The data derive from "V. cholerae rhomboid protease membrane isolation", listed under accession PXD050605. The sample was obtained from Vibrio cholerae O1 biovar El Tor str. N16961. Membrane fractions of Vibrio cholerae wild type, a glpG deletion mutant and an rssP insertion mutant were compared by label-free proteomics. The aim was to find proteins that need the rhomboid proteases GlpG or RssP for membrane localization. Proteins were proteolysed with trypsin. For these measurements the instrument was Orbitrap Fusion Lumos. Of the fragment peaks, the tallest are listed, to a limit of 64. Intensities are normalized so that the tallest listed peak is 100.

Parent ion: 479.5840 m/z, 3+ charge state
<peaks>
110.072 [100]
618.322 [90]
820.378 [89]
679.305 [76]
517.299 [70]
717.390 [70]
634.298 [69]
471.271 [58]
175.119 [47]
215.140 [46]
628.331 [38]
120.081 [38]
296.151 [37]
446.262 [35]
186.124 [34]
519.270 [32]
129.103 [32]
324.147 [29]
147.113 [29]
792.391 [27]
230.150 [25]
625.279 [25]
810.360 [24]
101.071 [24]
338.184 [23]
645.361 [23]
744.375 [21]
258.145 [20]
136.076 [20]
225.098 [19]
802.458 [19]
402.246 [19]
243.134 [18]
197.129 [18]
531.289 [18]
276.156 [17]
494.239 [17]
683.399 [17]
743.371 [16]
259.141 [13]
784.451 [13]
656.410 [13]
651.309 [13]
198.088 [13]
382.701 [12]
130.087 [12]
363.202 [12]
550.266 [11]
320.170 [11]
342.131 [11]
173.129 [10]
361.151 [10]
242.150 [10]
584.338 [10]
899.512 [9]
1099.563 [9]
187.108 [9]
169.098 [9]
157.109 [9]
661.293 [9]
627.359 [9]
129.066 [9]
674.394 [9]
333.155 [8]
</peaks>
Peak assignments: 101.071 is imm Q, 110.072 is imm H, 129.103 is y1-H2O, 130.087 is y1-NH3, 147.113 is y1, 173.129 is a2, 242.150 is int AGL, 258.145 is y2-H2O, 276.156 is y2, 320.170 is b3-H2O, 338.184 is b3, 342.131 is int PDE, 446.262 is y4, 517.299 is y5, 550.266 is b5, 628.331 is y6-NH3, 645.361 is y6, 651.309 is a6, 661.293 is b6-H2O, 679.305 is b6, 792.391 is b7, 1099.563 is y10
Candidates, best first: {"ISHPDELQAGLEK": "99%"}
Mods: none
Formula: C62H101N17O22
Calculated monoisotopic mass: 1435.7307 Da
Cleavages seen: 8 of 12
From protein: Acetolactate synthase (VC_2483, Q9KP90)
Organism: Vibrio cholerae
Observed mass: 1435.730 Da
Stretches of unproven order: I1-H3, P4-D5, G10-L11
Probably mixed in: EIVSELNR [z=2] - 175.119 is y1, 243.134 is b2, 402.246 is y3, 531.289 is y4, 618.322 is y5, 717.390 is y6